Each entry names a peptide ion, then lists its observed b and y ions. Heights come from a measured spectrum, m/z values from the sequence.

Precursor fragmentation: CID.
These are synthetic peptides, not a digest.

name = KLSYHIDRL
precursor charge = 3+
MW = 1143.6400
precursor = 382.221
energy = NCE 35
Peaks
132.102(415) <y1>
165.113(6) <b3++>
202.119(8) <y3++>
242.186(123) <b2>
258.661(1340) <y4++>
288.203(625) <y2>
315.174(2257) <b5++>
327.190(1877) <y5++>
329.218(64) <b3>
371.716(122) <b6++>
403.230(2624) <y3>
408.722(842) <y6++>
429.229(292) <b7++>
452.238(7646) <y7++>
492.282(722) <b4>
508.780(9999) <y8++>
516.314(6230) <y4>
629.341(720) <b5>
653.373(400) <y5>
742.425(9) <b6>
816.436(89) <y6>
857.452(25) <b7>

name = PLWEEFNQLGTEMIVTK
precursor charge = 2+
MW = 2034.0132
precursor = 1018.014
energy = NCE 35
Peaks
347.229(1593) <y3>
397.223(580) <b3>
460.313(986) <y4>
496.278(64) <y9++>
526.266(1494) <b4>
560.308(58) <y10++>
591.353(1297) <y5>
617.329(91) <y11++>
655.309(1662) <b5>
720.396(1233) <y6>
755.385(229) <y13++>
802.377(2173) <b6>
819.906(83) <y14++>
821.444(1800) <y7>
878.465(9999) <y8>
912.945(3283) <y15++>
916.420(1184) <b7>
969.487(100) <y16++>
991.549(5624) <y9>
1044.479(1875) <b8>
1119.608(2302) <y10>
1157.563(3615) <b9>
1214.584(357) <b10>
1233.651(4401) <y11>
1315.632(379) <b11>
1380.719(3152) <y12>
1444.674(815) <b12>
1509.762(2153) <y13>
1575.715(902) <b13>
1638.804(1478) <y14>
1688.799(1578) <b14>
1787.867(1126) <b15>
1824.884(260) <y15>
1888.915(119) <b16>
1937.968(9) <y16>

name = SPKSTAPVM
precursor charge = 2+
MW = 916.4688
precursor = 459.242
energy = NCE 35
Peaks
150.058(2649) <y1>
185.092(145) <b2>
249.127(369) <y2>
251.137(11) <b5++>
286.656(30) <b6++>
313.187(383) <b3>
335.182(7265) <b7++>
346.180(5932) <y3>
367.199(168) <y7++>
384.716(5854) <b8++>
400.219(224) <b4>
417.217(884) <y4>
501.267(439) <b5>
518.264(122) <y5>
572.304(7157) <b6>
605.296(344) <y6>
669.357(521) <b7>
733.391(459) <y7>
768.425(9999) <b8>
830.444(9) <y8>

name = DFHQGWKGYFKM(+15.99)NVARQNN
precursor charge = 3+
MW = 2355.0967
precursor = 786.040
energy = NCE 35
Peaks
247.104(115) <y2>
263.103(135) <b2>
266.135(742) <y4++>
293.124(138) <b5++>
351.188(209) <y6++>
375.162(355) <y3>
386.164(222) <b6++>
400.162(3157) <b3>
408.210(116) <y7++>
450.212(255) <b7++>
481.727(401) <y8++>
528.220(3170) <b4>
531.263(1500) <y4>
545.775(1284) <y9++>
560.254(473) <b9++>
585.242(2407) <b5>
602.300(5196) <y5>
619.309(1308) <y10++>
697.836(3879) <b11++>
700.841(1179) <y11++>
701.369(2599) <y6>
729.351(7440) <y12++>
771.321(2799) <b6>
771.353(2799) <b12++>
793.399(533) <y13++>
815.412(2791) <y7>
828.375(1177) <b13++>
877.909(4649) <b14++>
886.438(1282) <y14++>
899.416(2542) <b7>
913.428(1803) <b15++>
914.949(9999) <y15++>
956.437(925) <b8>
962.447(6292) <y8>
978.979(2528) <y16++>
991.478(1838) <b16++>
1047.508(1490) <y17++>
1055.507(2100) <b17++>
1090.542(591) <y9>
1112.529(1813) <b18++>
1119.501(1036) <b9>
1237.611(231) <y10>
1266.569(1256) <b10>
1394.664(670) <b11>
1400.674(28) <y11>
1457.695(115) <y12>
1541.699(8) <b12>
1828.891(10) <y15>

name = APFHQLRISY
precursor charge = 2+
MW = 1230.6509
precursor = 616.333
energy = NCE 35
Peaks
182.081(511) <y1>
269.113(814) <y2>
291.145(46) <b5++>
316.166(432) <b3>
326.195(57) <y5++>
347.687(59) <b6++>
382.197(626) <y3>
390.224(378) <y6++>
425.738(4304) <b7++>
453.224(2012) <b4>
458.754(7929) <y7++>
482.280(4785) <b8++>
525.796(8974) <b9++>
532.288(8329) <y8++>
538.298(3347) <y4>
580.814(9999) <y9++>
581.283(9999) <b5>
651.382(5004) <y5>
694.367(1609) <b6>
779.441(6821) <y6>
850.468(1454) <b7>
916.500(4990) <y7>
963.552(707) <b8>
1050.584(981) <b9>
1063.568(2517) <y8>
1160.621(41) <y9>

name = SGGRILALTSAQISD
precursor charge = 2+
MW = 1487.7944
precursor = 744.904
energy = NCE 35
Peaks
221.077(164) <y2>
328.198(79) <b7++>
334.161(655) <y3>
358.183(258) <b4>
435.264(105) <b9++>
462.219(705) <y4>
471.267(579) <b5>
478.780(157) <b10++>
514.298(504) <b11++>
533.257(464) <y5>
578.328(6591) <b12++>
584.352(3425) <b6>
620.289(1841) <y6>
634.870(9999) <b13++>
644.367(361) <y12++>
655.389(3152) <b7>
678.386(6020) <b14++>
701.388(1590) <y14++>
721.336(3540) <y7>
768.473(5825) <b8>
834.420(1310) <y8>
869.520(3061) <b9>
905.457(1409) <y9>
956.552(1146) <b10>
1018.542(521) <y10>
1027.589(2446) <b11>
1131.626(135) <y11>
1155.648(2778) <b12>
1268.732(572) <b13>
1287.727(31) <y12>
1344.748(10) <y13>
1355.764(8) <b14>

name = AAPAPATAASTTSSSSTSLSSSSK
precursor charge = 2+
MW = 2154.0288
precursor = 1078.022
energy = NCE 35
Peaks
311.171(319) <b4>
321.177(189) <y3>
408.209(876) <y4>
408.224(876) <b5>
479.261(742) <b6>
495.241(2578) <y5>
572.770(24) <y12++>
580.309(2439) <b7>
608.325(1443) <y6>
623.294(705) <y13++>
651.346(2115) <b8>
695.357(3266) <y7>
722.383(2651) <b9>
752.852(130) <y16++>
788.371(173) <y17++>
796.405(2064) <y8>
809.415(1814) <b10>
874.413(951) <y19++>
883.437(2998) <y9>
910.463(1477) <b11>
970.469(3659) <y10>
1011.511(1611) <b12>
1057.501(4284) <y11>
1144.533(6484) <y12>
1185.575(1473) <b14>
1245.580(5688) <y13>
1272.607(468) <b15>
1346.628(4814) <y14>
1359.639(343) <b16>
1433.660(9999) <y15>
1460.686(857) <b17>
1504.697(8266) <y16>
1547.718(263) <b18>
1575.734(3527) <y17>
1660.802(1579) <b19>
1676.782(2756) <y18>
1747.819(1400) <y19>
1747.834(1400) <b20>
1844.872(5395) <y20>
1921.899(476) <b22>

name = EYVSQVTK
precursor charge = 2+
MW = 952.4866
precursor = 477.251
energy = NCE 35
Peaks
147.113(1103) <y1>
248.160(1593) <y2>
281.663(22) <y5++>
293.113(365) <b2>
331.198(1383) <y6++>
347.229(2481) <y3>
392.182(192) <b3>
412.729(40) <y7++>
562.320(9999) <y5>
607.272(26) <b5>
661.388(2009) <y6>
706.341(62) <b6>
807.388(111) <b7>
824.451(31) <y7>

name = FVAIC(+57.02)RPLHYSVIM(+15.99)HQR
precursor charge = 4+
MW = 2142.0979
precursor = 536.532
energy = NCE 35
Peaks
175.119(843) <y1>
196.429(51) <y4+++>
234.123(46) <y5+++>
247.144(9999) <b2>
267.146(235) <y6+++>
294.140(414) <y4++>
296.157(114) <y7+++>
303.178(1265) <y2>
318.181(3012) <b3>
350.511(580) <y8+++>
350.682(580) <y5++>
365.536(282) <b9+++>
374.202(455) <b6++>
396.198(801) <y9+++>
400.216(495) <y6++>
431.265(848) <b4>
433.892(318) <y10+++>
440.236(2058) <y3>
443.732(1069) <y7++>
448.901(1036) <b11+++>
466.243(842) <y11+++>
479.271(892) <b8++>
518.277(6118) <y12+++>
525.263(8041) <y8++>
547.800(1109) <b9++>
587.272(2066) <y4>
591.296(436) <b5>
593.793(778) <y9++>
609.315(192) <y14+++>
614.316(1127) <b15+++>
629.332(1042) <b10++>
650.335(352) <y10++>
666.017(4199) <y16+++>
672.848(755) <b11++>
698.861(2206) <y11++>
700.356(2077) <y5>
722.382(1416) <b12++>
747.397(354) <b6>
776.912(216) <y12++>
778.924(1013) <b13++>
799.424(1111) <y6>
844.450(172) <b7>
852.442(526) <b14++>
856.927(1108) <y13++>
886.456(1268) <y7>
913.469(259) <y14++>
948.988(112) <y15++>
957.534(247) <b8>
998.522(8) <y16++>
1049.520(460) <y8>
1186.579(14) <y9>
1257.656(10) <b10>
1299.663(21) <y10>